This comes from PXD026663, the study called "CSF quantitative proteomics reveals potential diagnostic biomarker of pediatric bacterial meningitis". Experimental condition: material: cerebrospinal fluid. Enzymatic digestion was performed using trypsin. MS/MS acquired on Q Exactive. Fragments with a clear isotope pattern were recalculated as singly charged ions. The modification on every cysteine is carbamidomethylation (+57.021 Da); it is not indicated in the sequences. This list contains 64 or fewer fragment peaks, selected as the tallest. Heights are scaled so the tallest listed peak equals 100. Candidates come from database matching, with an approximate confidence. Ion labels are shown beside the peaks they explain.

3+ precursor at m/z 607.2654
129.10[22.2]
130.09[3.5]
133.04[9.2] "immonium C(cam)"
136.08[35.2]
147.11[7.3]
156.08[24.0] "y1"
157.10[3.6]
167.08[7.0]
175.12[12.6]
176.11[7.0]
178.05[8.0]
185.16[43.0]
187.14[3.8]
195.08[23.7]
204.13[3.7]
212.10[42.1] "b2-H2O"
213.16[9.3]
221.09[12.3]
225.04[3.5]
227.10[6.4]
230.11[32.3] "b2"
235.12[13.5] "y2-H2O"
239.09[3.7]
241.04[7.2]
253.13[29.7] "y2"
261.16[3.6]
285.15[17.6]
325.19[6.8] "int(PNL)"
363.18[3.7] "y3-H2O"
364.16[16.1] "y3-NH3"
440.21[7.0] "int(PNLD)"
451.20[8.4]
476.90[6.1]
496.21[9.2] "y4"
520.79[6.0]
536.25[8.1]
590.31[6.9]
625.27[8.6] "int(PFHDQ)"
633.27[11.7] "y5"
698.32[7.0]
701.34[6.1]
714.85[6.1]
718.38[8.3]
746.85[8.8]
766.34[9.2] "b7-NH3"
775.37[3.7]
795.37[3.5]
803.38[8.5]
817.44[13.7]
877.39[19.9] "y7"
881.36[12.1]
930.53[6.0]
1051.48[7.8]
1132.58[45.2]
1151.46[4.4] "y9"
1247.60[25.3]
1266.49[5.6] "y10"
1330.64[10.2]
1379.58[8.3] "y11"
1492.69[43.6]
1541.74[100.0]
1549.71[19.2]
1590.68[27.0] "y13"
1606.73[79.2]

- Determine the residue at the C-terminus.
  H, histidine.

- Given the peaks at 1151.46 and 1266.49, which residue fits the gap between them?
  A difference of 115.03 is observed; it matches aspartate (D), residue mass 115.03.

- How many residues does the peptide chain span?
  The peptide has 15 residues.

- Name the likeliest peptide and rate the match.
  TQPNLDNCPFHDQPH - almost certain, 99%

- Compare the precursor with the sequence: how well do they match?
  Expected m/z 607.2654; deviation 0.0 ppm.

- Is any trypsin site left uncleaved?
  No site was missed.

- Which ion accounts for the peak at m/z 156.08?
  The peak at m/z 156.08 is the ion y1, which here means the last residue (H), charge 1+.